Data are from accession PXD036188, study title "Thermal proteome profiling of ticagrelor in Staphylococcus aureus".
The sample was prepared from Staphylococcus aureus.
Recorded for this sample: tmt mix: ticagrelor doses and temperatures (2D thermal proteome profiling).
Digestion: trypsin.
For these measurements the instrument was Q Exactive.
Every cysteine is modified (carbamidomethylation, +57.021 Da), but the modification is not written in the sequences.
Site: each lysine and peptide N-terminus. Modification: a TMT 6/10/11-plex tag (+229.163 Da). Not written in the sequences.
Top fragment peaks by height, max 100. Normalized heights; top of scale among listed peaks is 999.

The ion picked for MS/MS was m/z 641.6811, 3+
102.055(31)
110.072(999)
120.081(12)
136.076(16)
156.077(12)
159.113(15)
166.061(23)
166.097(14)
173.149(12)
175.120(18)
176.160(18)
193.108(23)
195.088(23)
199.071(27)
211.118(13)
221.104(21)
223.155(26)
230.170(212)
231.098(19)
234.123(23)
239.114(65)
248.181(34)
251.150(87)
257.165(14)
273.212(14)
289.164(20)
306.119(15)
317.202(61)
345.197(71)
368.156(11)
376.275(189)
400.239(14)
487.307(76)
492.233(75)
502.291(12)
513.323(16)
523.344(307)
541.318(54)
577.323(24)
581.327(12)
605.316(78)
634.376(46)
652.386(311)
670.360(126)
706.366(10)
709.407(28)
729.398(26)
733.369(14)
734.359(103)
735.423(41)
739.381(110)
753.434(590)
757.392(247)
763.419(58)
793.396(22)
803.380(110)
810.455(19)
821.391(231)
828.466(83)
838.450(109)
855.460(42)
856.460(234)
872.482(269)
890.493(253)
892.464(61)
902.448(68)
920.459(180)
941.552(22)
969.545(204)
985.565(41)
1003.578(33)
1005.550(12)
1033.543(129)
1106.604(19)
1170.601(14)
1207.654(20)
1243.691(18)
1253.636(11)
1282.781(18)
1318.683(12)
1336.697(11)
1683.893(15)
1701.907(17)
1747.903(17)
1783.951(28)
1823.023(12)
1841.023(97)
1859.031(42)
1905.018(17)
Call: DM(ox)IESVLHTEFK, 99%
Modified residues: oxidation on M2 | Theoretical neutral mass: 1922.0225 Da | Share of listed intensity explained: 82% | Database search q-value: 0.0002 | Precursor neutral mass: 1922.021 Da
Peak assignments:
m/z 102.055: E immonium
m/z 110.072: H immonium
m/z 120.081: F immonium
m/z 211.118: internal-HT-CO
m/z 221.104: internal-HT-H2O
m/z 223.155: internal-LH-CO
m/z 230.170: whole tag
m/z 231.098: internal-TE
m/z 239.114: internal-HT
m/z 251.150: internal-LH
m/z 317.202: a1
m/z 345.197: b1
m/z 368.156: internal-HTE
m/z 376.275: y1
m/z 492.233: b2
m/z 502.291: y6^2
m/z 523.344: y2
m/z 541.318: b3-CH4SO
m/z 577.323: a3
m/z 605.316: b3
m/z 634.376: y3-H2O
m/z 652.386: y3
m/z 670.360: b4-CH4SO
m/z 706.366: a4
m/z 734.359: b4
m/z 735.423: y4-H2O
m/z 753.434: y4
m/z 757.392: b5-CH4SO
m/z 793.396: a5
m/z 803.380: b5-H2O
m/z 821.391: b5
m/z 856.460: b6-CH4SO
m/z 872.482: y5-H2O
m/z 890.493: y5
m/z 892.464: a6
m/z 902.448: b6-H2O
m/z 920.459: b6
m/z 969.545: b7-CH4SO
m/z 985.565: y6-H2O
m/z 1003.578: y6
m/z 1005.550: a7
m/z 1033.543: b7
m/z 1106.604: b8-CH4SO
m/z 1170.601: b8
m/z 1207.654: b9-CH4SO
m/z 1253.636: b9-H2O
m/z 1336.697: b10-CH4SO